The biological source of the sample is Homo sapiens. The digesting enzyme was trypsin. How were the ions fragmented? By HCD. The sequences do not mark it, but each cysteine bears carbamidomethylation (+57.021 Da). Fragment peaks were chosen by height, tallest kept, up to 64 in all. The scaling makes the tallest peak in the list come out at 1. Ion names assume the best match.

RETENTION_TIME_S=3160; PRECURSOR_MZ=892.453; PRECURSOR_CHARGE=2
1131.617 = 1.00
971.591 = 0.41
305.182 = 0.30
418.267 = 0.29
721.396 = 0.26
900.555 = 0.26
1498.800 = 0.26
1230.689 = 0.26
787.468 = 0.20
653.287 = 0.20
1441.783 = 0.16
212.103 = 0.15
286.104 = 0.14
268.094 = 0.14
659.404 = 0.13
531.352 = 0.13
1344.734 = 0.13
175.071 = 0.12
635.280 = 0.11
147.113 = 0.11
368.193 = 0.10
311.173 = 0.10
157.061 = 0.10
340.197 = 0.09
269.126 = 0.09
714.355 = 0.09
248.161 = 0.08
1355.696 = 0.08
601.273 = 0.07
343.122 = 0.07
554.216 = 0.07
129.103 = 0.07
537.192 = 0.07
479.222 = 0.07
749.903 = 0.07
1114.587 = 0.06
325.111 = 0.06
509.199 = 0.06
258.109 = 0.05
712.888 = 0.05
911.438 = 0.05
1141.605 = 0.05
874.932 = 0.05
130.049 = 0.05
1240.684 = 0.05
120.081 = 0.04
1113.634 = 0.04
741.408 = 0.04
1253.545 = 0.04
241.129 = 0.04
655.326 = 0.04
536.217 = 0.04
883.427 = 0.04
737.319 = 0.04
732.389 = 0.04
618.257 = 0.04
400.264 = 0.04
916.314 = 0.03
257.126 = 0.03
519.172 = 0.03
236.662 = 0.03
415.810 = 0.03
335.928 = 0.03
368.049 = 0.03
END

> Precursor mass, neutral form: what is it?
Result 1782.891 Da; calc: (m/z − 1.00728) × 2.

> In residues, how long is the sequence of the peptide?
It contains 16 residues.

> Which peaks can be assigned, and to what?
1131.617 [y10]; 971.591 [y9]; 305.182 [y3]; 418.267 [y4]; 721.396 [y13++]; 900.555 [y8]; 1498.800 [y14]; 1230.689 [y11]; 787.468 [y7]; 653.287 [b6]; 1441.783 [y13]; 212.103 [internal PN]; 286.104 [b2]; 268.094 [b2-H2O]; 659.404 [y6]; 531.352 [y5]; 1344.734 [y12]; 635.280 [b6-H2O]; 147.113 [y1]; 368.193 [internal GPNV]; 311.173 [internal PNV]; 269.126 [internal GPN]; 248.161 [y2]; 343.122 [b3]; 554.216 [b5]; 129.103 [y1-H2O]; 537.192 [b5-NH3]; 749.903 [y14++]; 1114.587 [y10-NH3]; 325.111 [b3-H2O]; 258.109 [a2]; 712.888 [y13-NH3++]; 130.049 [a1]; 1253.545 [b11]; 655.326 [internal PNVCAL]; 536.217 [b5-H2O]; 257.126 [internal QQ]

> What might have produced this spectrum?
* (+42.01)-DQGPNVCALQQILGTK, probability 0.99

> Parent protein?
Periostin (POSTN, Q15063), residues 38 to 53.

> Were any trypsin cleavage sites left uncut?
No, none.

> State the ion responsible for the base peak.
That's y10 at m/z 1131.617, in other words the last 10 residues (CALQQILGTK), charge 1+.

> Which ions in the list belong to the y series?
y1, y2, y3, y4, y5, y6, y7, y8, y9, y10, y11, y12, y13 and y14.